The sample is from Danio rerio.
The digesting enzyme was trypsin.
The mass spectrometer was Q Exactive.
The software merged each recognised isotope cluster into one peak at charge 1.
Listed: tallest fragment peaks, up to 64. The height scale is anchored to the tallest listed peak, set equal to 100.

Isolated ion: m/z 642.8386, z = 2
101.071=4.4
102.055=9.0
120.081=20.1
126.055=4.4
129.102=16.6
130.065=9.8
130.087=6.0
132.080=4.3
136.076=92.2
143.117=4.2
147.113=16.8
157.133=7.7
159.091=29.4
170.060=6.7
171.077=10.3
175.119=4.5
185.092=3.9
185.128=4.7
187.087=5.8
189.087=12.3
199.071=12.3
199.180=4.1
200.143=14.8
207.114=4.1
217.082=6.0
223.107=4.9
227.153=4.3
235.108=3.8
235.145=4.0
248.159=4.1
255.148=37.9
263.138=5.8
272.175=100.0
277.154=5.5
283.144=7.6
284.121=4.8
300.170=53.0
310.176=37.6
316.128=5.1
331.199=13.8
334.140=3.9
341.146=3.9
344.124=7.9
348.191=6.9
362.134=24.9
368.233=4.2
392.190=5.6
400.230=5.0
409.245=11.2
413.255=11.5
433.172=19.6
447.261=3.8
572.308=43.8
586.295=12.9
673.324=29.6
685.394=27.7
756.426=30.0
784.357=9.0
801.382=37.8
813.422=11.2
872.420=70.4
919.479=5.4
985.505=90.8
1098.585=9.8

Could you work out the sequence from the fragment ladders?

In neutral form, the 2+ precursor at m/z 642.8386 has a mass of 1283.663 Da.

y ladder, read from the C-terminal end, beginning with water plus a proton (19.018):
y1 175.119: +156.101 = R
y2 272.175: +97.056 = P
y3 400.230: +128.055 = Q
y 586.295: +186.065 = a gap that fits W, or A + D, or E + G (order open)
y 673.324: +87.029 = S
y 801.382: +128.058 = Q
y 872.420: +71.038 = A
y 985.505: +113.085 = L/I
y 1098.585: +113.080 = L/I
From the last y ion up to MH+: 186.08 = W

Reading from the N-terminal end, the b series starts at a proton (1.007):
b2 300.170: +299.163 = a gap that fits L/I + W (order open)
b3 413.255: +113.085 = L/I

The steps fix WLLAQS[186.065]QPR, where a mass stands for residues that they leave open. Mass does not tell L from I, so L stands for either.

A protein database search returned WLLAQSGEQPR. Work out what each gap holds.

186.065 = GE (calculated 186.064)
Peptide mass: 1283.662 Da (calculated).

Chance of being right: 0.99
Matched peaks:
101.071: immonium Q
102.055: immonium E
157.133: int. LA-CO
159.091: immonium W
175.119: y1
185.128: int. LA
255.148: y2-NH3
272.175: y2
300.170: b2
392.190: y7-H2O^2
400.230: y3
413.255: b3
586.295: y5
673.324: y6
784.357: y7-NH3
801.382: y7
872.420: y8
985.505: y9
1098.585: y10